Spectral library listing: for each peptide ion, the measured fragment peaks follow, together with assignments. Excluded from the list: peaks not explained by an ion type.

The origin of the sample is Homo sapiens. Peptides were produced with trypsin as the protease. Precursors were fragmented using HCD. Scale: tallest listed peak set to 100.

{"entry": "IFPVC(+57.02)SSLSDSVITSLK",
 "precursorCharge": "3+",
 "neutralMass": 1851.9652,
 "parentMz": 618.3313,
 "m_z": [120.081, 129.102, 130.086, 133.043, 147.113, 233.165, 260.197, 261.159, 347.228, 357.158, 448.278, 561.361, 644.303, 660.423, 747.461, 773.362, 796.904, 931.502, 949.519],
 "rel_int": [91, 21, 26, 10, 43, 100, 21, 48, 28, 27, 43, 75, 9, 21, 38, 17, 19, 9, 71],
 "ann": ["imm. F", "y1-H2O", "y1-NH3", "imm. C(cam)", "y1", "a2", "y2", "b2", "y3", "PVC(+57.02) internal", "y4", "y5", "PVC(+57.02)SSL internal", "y6", "y7", "b7-H2O", "y15++", "y9-H2O", "y9"]}
Assignment confidence: confident